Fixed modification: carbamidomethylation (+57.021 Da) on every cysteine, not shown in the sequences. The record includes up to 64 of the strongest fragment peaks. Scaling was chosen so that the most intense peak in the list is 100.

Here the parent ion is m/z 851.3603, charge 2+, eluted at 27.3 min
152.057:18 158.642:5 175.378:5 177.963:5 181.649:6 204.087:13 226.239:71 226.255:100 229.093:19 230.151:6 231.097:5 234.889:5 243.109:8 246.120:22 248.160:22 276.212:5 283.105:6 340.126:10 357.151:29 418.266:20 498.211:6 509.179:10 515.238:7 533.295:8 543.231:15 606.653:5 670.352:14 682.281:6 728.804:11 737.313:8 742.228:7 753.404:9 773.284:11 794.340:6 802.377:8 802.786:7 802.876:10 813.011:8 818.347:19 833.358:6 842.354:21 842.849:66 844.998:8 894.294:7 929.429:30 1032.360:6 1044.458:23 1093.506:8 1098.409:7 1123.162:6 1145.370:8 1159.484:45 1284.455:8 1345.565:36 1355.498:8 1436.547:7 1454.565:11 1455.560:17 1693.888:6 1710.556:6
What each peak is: 248.160 = y2, 418.266 = y4, 533.295 = y5, 670.352 = y6, 929.429 = y9, 1044.458 = y10, 1159.484 = y11, 1345.565 = y12, 737.313 = y13(2+), 794.340 = y14(2+), 229.093 = b3, 357.151 = b4, 543.231 = b5, 773.284 = b7, 1032.360 = b10, 1284.455 = b12, 1355.498 = b13, 1454.565 = b14, 230.151 = y2-18, 728.804 = y13-17(2+), 340.126 = b4-17, 1436.547 = b14-18, 515.238 = a5, 842.354 = precursor-18(2+), 842.849 = precursor-17(2+), 243.109 = internal NQ, 1455.560 = b14 isotope
Sequence: GGNQWDDGSDHDAVTK 0.99
Mods: none | Elemental formula: C69H100N22O29 | Order not fixed by the main ion series: G8-D10, T15-K16

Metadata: Organism: Arabidopsis thaliana. Conditions of this sample: strain: Col-0; genotype: wild type; material: root; treatment: abscisic acid (ABA); dose: 50 µM; time: 0 min; extract: phosphopeptide enrichment (HAMMOC). enzyme=trypsin. The measurements used Q Exactive as the mass spectrometer and HCD for fragmentation.